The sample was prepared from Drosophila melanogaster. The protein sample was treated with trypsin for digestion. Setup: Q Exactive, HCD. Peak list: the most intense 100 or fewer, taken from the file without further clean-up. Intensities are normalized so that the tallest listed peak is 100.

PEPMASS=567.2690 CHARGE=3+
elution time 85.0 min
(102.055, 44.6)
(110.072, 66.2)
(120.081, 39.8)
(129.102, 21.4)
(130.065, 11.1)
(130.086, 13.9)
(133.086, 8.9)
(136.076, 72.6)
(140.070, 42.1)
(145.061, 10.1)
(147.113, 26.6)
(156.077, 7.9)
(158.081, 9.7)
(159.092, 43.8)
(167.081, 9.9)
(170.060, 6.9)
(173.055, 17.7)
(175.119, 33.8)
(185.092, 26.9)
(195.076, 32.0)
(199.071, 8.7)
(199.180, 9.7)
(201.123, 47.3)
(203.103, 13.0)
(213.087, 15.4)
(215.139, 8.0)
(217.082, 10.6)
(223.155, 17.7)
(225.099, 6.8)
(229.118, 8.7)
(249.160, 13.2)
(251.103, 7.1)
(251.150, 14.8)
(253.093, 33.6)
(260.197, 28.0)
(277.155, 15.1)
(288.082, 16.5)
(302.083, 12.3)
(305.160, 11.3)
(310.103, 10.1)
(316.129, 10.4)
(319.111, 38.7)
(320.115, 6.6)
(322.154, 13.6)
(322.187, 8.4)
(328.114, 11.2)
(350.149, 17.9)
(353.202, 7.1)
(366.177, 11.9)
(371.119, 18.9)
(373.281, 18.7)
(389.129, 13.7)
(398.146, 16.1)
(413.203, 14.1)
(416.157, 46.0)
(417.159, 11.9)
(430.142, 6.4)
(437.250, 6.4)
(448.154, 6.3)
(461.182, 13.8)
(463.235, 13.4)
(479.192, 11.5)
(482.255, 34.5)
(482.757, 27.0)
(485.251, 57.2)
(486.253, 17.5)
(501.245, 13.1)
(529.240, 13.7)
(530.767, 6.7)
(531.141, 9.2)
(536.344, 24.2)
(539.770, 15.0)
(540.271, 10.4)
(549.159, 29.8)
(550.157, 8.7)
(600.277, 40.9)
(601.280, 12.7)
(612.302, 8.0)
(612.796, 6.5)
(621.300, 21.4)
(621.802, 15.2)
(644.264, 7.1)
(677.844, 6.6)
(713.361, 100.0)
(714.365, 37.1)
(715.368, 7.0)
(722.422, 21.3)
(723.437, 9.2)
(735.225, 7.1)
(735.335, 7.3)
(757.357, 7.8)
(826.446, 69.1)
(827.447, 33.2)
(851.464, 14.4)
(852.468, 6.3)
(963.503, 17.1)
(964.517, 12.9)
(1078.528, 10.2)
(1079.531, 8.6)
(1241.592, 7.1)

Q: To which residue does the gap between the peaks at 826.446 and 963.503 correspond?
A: The match is histidine (H): gap 137.057, residue mass 137.059.

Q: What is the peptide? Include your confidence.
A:
1. ETDIYDHIIDYFR | very high

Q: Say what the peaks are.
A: 175.12 is y1, 322.19 is y2, 485.25 is y3, 600.28 is y4, 713.36 is y5, 826.45 is y6, 963.50 is y7, 482.26 is y7++, 1078.53 is y8, 539.77 is y8++, 1241.59 is y9, 621.30 is y9++, 677.84 is y10++, 305.16 is y2-NH3, 530.77 is y8-H2O++, 213.09 is b2-H2O, 328.11 is b3-H2O, 102.06 is a1, 203.10 is a2, 199.07 is internal-TD-H2O, 201.12 is internal-DI-CO, 217.08 is internal-TD, 223.16 is internal-HI-CO, 225.10 is internal-DH-CO, 229.12 is internal-DI, 249.16 is internal-IY-CO, 251.15 is internal-HI, 253.09 is internal-DH, 277.16 is internal-IY, 366.18 is internal-DHI, 416.16 is internal-YDH, 529.24 is internal-IYDH, 110.07 is H immonium, 120.08 is F immonium, 136.08 is Y immonium, 417.16 is internal-YDH iso1, 482.76 is y7++ iso1, 486.25 is y3 iso1, 540.27 is y8++ iso1, 601.28 is y4 iso1, 621.80 is y9++ iso1, 714.37 is y5 iso1, 715.37 is y5 iso2, 827.45 is y6 iso1, 1079.53 is y8 iso1

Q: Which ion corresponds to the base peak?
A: m/z 713.361 is identified as y5, representing the last 5 residues (IDYFR), charge 1+.

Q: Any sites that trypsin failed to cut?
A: Zero missed sites.

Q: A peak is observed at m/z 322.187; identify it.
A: Peak m/z 322.187 -> y2: the last 2 residues (FR), charge 1+.